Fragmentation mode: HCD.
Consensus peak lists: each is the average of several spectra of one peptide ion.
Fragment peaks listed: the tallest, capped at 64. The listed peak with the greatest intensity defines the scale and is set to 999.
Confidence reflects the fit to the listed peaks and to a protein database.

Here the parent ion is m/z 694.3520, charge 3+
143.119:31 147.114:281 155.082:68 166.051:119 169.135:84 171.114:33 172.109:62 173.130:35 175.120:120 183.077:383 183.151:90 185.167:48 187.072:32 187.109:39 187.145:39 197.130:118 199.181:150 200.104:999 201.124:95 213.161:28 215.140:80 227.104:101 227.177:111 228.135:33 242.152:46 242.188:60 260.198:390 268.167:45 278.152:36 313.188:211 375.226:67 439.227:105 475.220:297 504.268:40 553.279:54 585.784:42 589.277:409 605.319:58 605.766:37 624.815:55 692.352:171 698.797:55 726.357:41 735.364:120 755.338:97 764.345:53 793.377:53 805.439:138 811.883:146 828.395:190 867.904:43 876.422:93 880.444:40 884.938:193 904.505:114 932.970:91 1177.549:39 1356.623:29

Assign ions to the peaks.
* 147.11 = y1 +K
* 260.20 = y2 +L
* 375.23 = y3 +D
* 504.27 = y4 +E
* 605.32 = y5 +T
* 692.35 = y6 +S
* 805.44 = y7 +L
* 904.51 = y8 +V
* 1356.62 = y12
* 735.36 = y13++ +L
* 828.40 = y15++ +AD
* 884.94 = y16++ +L
* 200.10 = b2 +AQ
* 313.19 = b3 +L
* 1177.55 = b11
* 242.19 = y2-H2O
* 726.36 = y13-H2O++
* 876.42 = y16-NH3++
* 932.97 = y17-NH3++
* 183.08 = b2-NH3
* 172.11 = a2
* 173.13 = LS-CO internal
* 185.17 = VL-CO internal
* 187.07 = AD internal
* 199.18 = LL-CO internal
* 201.12 = LS internal
* 213.16 = VL internal
* 227.18 = LL internal
* 242.15 = QL internal

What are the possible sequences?
AQLLADLADLDVLSTEDLK plus a potassium ion in place of a proton (+37.956 Da), site not determined
Match confidence: confident, 99%

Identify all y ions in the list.
y1, y2, y3, y4, y5, y6, y7, y8, y12, y13, y15 and y16.

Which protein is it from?
Acetyl-coenzyme A carboxylase carboxyl transferase subunit alpha (accA, P0ABD5), residues 288 to 306.

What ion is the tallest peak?
The signal at m/z 200.104 is annotated b2: the first 2 residues (AQ), charge 1+.